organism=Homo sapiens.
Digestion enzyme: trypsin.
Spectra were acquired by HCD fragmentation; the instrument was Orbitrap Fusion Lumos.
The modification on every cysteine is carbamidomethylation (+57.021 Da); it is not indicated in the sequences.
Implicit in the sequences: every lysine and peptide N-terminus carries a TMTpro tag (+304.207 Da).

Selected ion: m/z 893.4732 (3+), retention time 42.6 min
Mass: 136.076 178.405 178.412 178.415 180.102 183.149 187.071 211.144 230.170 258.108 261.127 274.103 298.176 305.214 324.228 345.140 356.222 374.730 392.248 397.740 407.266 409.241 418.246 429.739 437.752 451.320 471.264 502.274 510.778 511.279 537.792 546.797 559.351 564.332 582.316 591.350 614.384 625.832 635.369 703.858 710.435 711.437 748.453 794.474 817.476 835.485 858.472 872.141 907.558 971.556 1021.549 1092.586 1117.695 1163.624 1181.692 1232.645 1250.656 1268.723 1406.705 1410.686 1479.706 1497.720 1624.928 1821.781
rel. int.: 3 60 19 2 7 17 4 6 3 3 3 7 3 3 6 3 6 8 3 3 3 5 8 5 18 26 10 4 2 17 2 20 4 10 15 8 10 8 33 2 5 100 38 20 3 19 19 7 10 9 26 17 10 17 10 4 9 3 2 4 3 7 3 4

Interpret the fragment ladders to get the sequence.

Precursor m/z = 893.4732, charge = 3+, neutral mass = 2677.398 Da.

From a start of water plus a proton (19.018), the y ions read from the C-terminal end:
y1 451.320: +432.302 = K(+304.21)
y2 614.384: +163.064 = Y
y3 711.437: +97.053 = P
y4 858.472: +147.035 = M(+15.99)
y5 971.556: +113.084 = L/I
y7 1181.692: +210.136 = possibly L/I + P
y8 1268.723: +87.031 = S
Intact peptide (MH+) less the final y ion: 1409.68 = a gap, not read here

Start at 1.007 (a proton) and follow the b series from the N-terminus:
b1 392.248: +391.241 = S with the terminal +304.21
b3 564.332: +172.084 = possibly A + T
b4 635.369: +71.037 = A
b5 748.453: +113.084 = L/I
b6 835.485: +87.032 = S
b(n) 1021.549: +186.064 = possibly W, or A + D, or E + G
b(n) 1092.586: +71.037 = A
b(n) 1163.624: +71.038 = A
b(n) 1250.656: +87.032 = S
b(n) 1410.686: +160.030 = C(+57.02)
b(n) 1497.720: +87.034 = S

Together the steps give S[172.084]ALS[186.064]AASCS[210.136]LM[+15.9949]PYK, with each open stretch written as its mass. L = Leu or Ile.

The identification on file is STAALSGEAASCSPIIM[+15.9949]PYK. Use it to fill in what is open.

TA accounts for the 172.084 gap (calc. 172.085).
GE accounts for the 186.064 gap (calc. 186.064).
PI accounts for the 210.136 gap (calc. 210.137).
Whole peptide: calculated 2677.395 Da, measured 2677.398.

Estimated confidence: very strong
What each peak is: [(711.437, "y3"), (748.453, "b5"), (635.369, "b4"), (451.320, "y1"), (1021.549, "b8"), (794.474, "y4-CH4SO"), (835.485, "b6"), (858.472, "y4"), (1092.586, "b9"), (183.149, "int. PI-CO"), (1163.624, "b10"), (1117.695, "y7-CH4SO"), (564.332, "b3"), (1181.692, "y7"), (471.264, "int. PIIM[+15.9949]"), (907.558, "y5-CH4SO"), (614.384, "y2"), (1250.656, "b11"), (971.556, "y5"), (591.350, "y7++"), (274.103, "int. SGE"), (872.141, "precursor-CH4SO+++"), (1497.720, "b13"), (211.144, "int. PI"), (356.222, "y3++"), (324.228, "int. PII"), (429.739, "y4++"), (1232.645, "b11-H2O"), (559.351, "y7-CH4SO++"), (1410.686, "b12"), (187.071, "int. GE"), (1479.706, "b13-H2O"), (136.076, "immonium Y"), (261.127, "int. IM[+15.9949]"), (1268.723, "y8"), (298.176, "int. SPI"), (258.108, "int. GEA"), (397.740, "y4-CH4SO++"), (345.140, "int. SGEA"), (392.248, "b1"), (817.476, "b6-H2O"), (305.214, "whole tag")]